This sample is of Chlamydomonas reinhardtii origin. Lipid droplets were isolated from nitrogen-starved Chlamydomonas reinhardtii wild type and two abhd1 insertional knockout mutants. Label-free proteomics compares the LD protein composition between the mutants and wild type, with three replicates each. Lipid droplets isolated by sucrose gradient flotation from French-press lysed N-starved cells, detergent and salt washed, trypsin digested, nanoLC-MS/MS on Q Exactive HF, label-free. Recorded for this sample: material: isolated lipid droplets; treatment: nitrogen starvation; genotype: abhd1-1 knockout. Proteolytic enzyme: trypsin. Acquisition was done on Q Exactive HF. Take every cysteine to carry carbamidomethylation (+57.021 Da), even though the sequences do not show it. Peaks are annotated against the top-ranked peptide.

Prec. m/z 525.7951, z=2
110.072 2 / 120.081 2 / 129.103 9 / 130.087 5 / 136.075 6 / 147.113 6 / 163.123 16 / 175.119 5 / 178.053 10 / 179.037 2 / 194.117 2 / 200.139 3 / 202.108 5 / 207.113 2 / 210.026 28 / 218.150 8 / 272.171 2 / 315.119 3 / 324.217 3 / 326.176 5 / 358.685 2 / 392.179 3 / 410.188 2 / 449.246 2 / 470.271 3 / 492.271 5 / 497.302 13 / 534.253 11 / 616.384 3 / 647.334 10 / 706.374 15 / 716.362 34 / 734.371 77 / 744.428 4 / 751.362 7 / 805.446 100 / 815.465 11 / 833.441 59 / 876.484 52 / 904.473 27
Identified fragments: y1 (147.113) | y2 (218.150) | b6 (734.371) | b7 (833.441) | b8 (904.473) | y1-H2O (129.103) | y1-NH3 (130.087) | y2-H2O (200.139) | b6-H2O (716.362) | b6-H2O²⁺ (358.685) | a6 (706.374) | a7 (805.446) | a8 (876.484) | internal VEY (392.179) | immonium Y (136.075)
Candidate: KVVEYS[+27.9949]VAK
Certainty: 0.30
Close rivals: something else - 0.70